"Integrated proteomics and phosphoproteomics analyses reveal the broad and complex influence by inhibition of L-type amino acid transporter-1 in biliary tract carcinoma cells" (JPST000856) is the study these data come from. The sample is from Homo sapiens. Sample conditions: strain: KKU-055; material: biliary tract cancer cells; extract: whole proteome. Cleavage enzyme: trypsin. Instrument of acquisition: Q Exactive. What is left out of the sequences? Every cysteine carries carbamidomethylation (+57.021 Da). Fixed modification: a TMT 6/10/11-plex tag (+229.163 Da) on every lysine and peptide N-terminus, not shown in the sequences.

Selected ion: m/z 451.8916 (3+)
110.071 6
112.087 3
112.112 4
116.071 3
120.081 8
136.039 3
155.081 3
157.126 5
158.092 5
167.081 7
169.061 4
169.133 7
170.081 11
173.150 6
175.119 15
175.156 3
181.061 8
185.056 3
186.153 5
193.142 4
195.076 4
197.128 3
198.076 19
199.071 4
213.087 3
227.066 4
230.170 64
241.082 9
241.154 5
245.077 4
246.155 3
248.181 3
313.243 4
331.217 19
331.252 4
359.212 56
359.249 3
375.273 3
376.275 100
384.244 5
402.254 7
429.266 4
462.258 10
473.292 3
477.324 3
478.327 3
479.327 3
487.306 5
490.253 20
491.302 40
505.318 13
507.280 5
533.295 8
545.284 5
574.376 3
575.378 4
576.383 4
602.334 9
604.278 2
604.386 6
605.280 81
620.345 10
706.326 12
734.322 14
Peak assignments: 227.07 = internal-DE-18; 230.17 = cleaved tag; 245.08 = internal-DE; 246.16 = y2^2; 331.22 = a1; 359.21 = b1; 359.25 = y1-17; 376.28 = y1; 462.26 = a2; 473.29 = y2-18; 490.25 = b2; 491.30 = y2; 602.33 = y3-18; 605.28 = b3; 620.35 = y3; 706.33 = a4; 734.32 = b4
Peptide call: EMDEEDK [strong, 95%]
PTMs: only the fixed ones
Formula: C50[13C]8H94N10[15N]2O22S
Bond coverage: 6 of 6
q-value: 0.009
Species: Homo sapiens
Measured neutral mass: 1352.653 Da
Stretches of unproven order: none